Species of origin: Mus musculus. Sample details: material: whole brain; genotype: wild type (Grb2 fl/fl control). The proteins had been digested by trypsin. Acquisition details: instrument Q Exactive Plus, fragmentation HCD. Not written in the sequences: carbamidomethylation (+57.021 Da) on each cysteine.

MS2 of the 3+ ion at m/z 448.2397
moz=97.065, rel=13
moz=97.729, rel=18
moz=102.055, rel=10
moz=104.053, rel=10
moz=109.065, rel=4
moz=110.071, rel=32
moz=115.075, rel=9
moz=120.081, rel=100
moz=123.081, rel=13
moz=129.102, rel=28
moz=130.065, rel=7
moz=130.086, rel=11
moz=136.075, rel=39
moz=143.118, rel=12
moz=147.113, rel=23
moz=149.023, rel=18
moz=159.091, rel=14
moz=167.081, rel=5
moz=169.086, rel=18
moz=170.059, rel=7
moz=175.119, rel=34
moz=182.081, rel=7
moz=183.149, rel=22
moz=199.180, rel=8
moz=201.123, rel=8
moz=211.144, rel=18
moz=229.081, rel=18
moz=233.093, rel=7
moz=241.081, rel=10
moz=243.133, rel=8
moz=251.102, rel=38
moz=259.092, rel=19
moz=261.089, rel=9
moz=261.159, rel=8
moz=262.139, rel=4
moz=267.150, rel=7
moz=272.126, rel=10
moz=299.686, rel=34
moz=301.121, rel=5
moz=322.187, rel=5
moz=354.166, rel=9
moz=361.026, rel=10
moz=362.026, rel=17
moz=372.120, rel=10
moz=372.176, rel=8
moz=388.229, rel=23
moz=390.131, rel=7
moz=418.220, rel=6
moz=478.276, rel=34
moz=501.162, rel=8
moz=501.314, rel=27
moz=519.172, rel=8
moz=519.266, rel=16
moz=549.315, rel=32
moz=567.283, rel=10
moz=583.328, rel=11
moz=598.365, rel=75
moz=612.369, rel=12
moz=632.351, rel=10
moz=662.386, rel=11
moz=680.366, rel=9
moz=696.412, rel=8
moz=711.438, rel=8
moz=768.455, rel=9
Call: EMEELIPLVNR
Estimated confidence: 99%
Mods: none
Molecular formula: C58H99N15O19S
Mass error: +0.8 ppm
Bond coverage: 7 of 10
Protein's organism: Mus musculus
Residues the ladder does not order: E1-M2, V9-N10
Ion assignments: 598.365 = y5; 175.119 = y1; 299.686 = y5²⁺; 501.314 = y4; 388.229 = y3; 372.120 = b3-H2O; 102.055 = a1; 104.053 = immonium M; 354.166 = internal-EEL-H2O; 261.089 = b2; 501.162 = b4-H2O; 519.172 = b4; 372.176 = internal-EEL; 390.131 = b3; 233.093 = a2